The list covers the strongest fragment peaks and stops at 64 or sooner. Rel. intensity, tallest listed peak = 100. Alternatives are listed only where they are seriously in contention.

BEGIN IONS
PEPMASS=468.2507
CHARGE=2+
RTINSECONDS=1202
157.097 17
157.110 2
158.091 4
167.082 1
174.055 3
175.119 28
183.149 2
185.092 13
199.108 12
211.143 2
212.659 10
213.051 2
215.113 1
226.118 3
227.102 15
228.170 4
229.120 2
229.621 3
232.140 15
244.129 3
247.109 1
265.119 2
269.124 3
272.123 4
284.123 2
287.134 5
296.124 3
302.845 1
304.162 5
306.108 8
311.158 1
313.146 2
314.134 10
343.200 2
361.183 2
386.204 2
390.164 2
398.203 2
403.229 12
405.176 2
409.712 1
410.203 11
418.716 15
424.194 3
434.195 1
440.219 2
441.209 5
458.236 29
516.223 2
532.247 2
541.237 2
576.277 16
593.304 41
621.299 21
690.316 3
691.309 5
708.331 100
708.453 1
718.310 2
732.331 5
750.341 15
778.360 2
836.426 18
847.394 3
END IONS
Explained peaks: 175.119 -> y1 +R, 304.162 -> y2 +E, 403.229 -> y3 +V, 593.304 -> y4 +W[Trp->Kynurenin], 708.331 -> y5 +D, 836.426 -> y6 +K, 418.716 -> y6 2+, 228.170 -> b2 +VK, 343.200 -> b3 +D, 157.110 -> y1-H2O, 158.091 -> y1-NH3, 287.134 -> y2-NH3, 386.204 -> y3-NH3, 576.277 -> y4-NH3, 690.316 -> y5-H2O, 691.309 -> y5-NH3, 409.712 -> y6-H2O 2+, 410.203 -> y6-NH3 2+, 211.143 -> b2-NH3, 229.120 -> internal-VE, 244.129 -> internal-KD, 306.108 -> internal-DW[Trp->Kynurenin], 405.176 -> internal-DW[Trp->Kynurenin]V
Putative IDs:
1) VKDW[Trp->Kynurenin]VER [high, 90%]
Formula: C41H66N12O13
Theoretical neutral mass: 934.4872 Da
Precursor mass error: -0.4 ppm
Backbone bonds with an ion: 6 of 6
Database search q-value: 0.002
Protein match: Acetyl-CoA carboxylase 1 (ACACA, Q13085)
Location: 878-884
Taxon: Homo sapiens
Precursor neutral mass: 934.487 Da
Stretches of unproven order: none

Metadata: Taxon: Homo sapiens. Recorded for this sample: strain: A549; material: cells; extract: streptavidin pull-down of biotinylated proteins. Peptides were produced with trypsin as the protease. MS/MS on Q Exactive HF, fragmentation by HCD.